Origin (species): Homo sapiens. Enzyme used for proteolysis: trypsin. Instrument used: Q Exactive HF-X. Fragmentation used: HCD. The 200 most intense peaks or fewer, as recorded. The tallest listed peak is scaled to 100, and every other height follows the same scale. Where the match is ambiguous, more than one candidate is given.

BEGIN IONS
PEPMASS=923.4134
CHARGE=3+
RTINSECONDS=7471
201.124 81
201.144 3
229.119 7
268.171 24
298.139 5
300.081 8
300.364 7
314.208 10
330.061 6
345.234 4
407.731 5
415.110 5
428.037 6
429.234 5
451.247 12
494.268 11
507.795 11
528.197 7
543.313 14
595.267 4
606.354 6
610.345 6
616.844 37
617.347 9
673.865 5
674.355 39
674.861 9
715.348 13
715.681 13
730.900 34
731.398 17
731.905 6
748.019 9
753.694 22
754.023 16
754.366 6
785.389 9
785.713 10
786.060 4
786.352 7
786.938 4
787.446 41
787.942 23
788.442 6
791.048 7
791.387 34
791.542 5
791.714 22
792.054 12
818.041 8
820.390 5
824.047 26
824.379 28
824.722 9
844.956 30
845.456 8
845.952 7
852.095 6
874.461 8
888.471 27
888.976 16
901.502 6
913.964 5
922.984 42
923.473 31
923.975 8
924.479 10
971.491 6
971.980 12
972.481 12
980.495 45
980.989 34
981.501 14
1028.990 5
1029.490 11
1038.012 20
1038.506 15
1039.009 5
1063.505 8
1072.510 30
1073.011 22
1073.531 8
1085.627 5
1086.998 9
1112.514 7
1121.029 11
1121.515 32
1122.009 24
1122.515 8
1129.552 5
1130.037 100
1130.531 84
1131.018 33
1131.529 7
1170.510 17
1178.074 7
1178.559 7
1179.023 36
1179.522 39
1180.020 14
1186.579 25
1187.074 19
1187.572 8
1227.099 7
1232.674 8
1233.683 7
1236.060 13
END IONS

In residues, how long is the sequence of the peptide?
It has 24 residues.

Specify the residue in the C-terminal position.
R = arginine.

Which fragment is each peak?
268.171 y2 +SR[Label:13C(6)] | 494.268 y4 +PE | 407.731 y7^2 +ASR[Label:13C(6)] | 901.502 y8 +S | 451.247 y8^2 | 507.795 y9^2 +L | 1085.627 y10 +A | 543.313 y10^2 | 1232.674 y11 +F | 616.844 y11^2 | 674.355 y12^2 +D | 730.900 y13^2 +L | 787.446 y14^2 +L | 844.956 y15^2 +D | 888.471 y16^2 +S | 971.980 y17^2 +S[Phospho] | 1029.490 y18^2 +D | 1086.998 y19^2 +D | 1170.510 y20^2 +S[Phospho] | 201.124 b2 +SL | 314.208 b3 +L | 429.234 b4 +D | 980.495 y18-H3PO4^2 | 1038.012 y19-H3PO4^2 | 1121.515 y20-H3PO4^2 | 1179.023 y21-H3PO4^2 | 229.119 internal-LD | 617.347 y11^2 iso1 | 674.861 y12^2 iso1 | 731.398 y13^2 iso1 | 731.905 y13^2 iso2 | 787.942 y14^2 iso1 | 788.442 y14^2 iso2 | 845.456 y15^2 iso1 | 845.952 y15^2 iso2 | 888.976 y16^2 iso1 | 972.481 y17^2 iso1 | 980.989 y18-H3PO4^2 iso1 | 1038.506 y19-H3PO4^2 iso1 | 1039.009 y19-H3PO4^2 iso2 | 1122.009 y20-H3PO4^2 iso1 | 1122.515 y20-H3PO4^2 iso2 | 1179.522 y21-H3PO4^2 iso1 | 1180.020 y21-H3PO4^2 iso2 | 1233.683 y11 iso1

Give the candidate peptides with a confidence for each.
SLLDS[Phospho]DDS[Phospho]SDLLDFALSASR[Label:13C(6)]PESR[Label:13C(6)] [95%]

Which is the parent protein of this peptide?
Transcription factor Gibbin (AHDC1, Q5TGY3), residues 842 to 865.

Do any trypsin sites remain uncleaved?
No site was missed.

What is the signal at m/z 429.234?
mz=429.234; ion=b4; description=the first 4 residues (SLLD), charge 1+

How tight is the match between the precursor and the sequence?
From the calculated m/z, 923.4083, an error of +5.6 ppm follows.